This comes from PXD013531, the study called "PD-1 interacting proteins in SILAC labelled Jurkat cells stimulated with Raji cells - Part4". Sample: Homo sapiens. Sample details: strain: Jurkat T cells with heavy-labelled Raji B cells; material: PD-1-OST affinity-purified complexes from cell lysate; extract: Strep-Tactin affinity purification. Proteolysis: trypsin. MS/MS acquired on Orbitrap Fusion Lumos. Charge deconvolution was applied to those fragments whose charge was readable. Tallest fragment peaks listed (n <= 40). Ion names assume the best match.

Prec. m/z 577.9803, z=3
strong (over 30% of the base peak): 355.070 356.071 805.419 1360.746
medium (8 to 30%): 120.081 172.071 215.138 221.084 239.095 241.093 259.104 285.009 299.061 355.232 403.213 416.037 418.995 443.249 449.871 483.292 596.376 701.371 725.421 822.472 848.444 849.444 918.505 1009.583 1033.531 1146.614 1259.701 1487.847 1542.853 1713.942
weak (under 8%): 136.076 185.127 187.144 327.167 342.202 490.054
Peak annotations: 185.127 y1, 805.419 y7, 403.213 y7 2+, 918.505 y8, 1033.531 y9, 1146.614 y10, 1259.701 y11, 1360.746 y12, 172.071 b2, 259.104 b3, 1542.853 y14-H2O, 241.093 b3-H2O, 342.202 internal LID, 443.249 internal TLID
Best match: GNSLTLIDLPGHESLR[Label:13C(6)15N(4)] (prob. 0.99)
Molecular formula: C68[13C]6H124N18[15N]4O25
Calculated mass: 1730.9191 Da
Mass error: +0.0 ppm
Protein: Signal recognition particle receptor subunit beta (SRPRB, Q9Y5M8)